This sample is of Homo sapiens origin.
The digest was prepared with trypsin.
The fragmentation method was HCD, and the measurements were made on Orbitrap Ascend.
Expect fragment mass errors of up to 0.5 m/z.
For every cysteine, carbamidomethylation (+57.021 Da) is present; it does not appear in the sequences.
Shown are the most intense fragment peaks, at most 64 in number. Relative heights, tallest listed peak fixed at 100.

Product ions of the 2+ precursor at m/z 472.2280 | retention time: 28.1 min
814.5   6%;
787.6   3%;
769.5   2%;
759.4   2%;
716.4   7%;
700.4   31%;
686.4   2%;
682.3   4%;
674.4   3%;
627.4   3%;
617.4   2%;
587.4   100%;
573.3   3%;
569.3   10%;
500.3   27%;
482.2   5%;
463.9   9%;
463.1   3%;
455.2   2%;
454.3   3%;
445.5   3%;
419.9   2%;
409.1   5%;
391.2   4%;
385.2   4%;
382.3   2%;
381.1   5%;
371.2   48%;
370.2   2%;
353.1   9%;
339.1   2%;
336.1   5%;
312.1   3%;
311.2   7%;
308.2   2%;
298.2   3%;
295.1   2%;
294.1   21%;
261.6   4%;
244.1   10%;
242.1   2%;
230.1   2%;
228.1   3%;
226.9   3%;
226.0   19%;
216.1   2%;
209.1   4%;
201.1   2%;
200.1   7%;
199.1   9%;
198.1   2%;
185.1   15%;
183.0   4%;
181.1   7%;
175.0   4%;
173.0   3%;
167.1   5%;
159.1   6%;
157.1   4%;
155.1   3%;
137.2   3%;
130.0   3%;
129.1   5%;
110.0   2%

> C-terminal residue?
R = arginine.

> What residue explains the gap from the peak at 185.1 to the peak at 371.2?
Measured gap 186.1 versus residue mass 186.1: a match to tryptophan (W).

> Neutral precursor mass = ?
942.441 Da; that is (m/z − 1.00728) times 2.

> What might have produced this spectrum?
ENISEWR(+10.01)
Probability correct: 99%

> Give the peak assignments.
587.4 y4
371.2 y2
700.4 y5
500.3 y3
294.1 y4^2
226.0 b2-H2O
185.1 y1
569.3 y4-H2O
244.1 b2
353.1 y2-H2O
159.1 immonium W
814.5 y6
482.2 y3-H2O
573.3 b5
216.1 a2
759.4 b6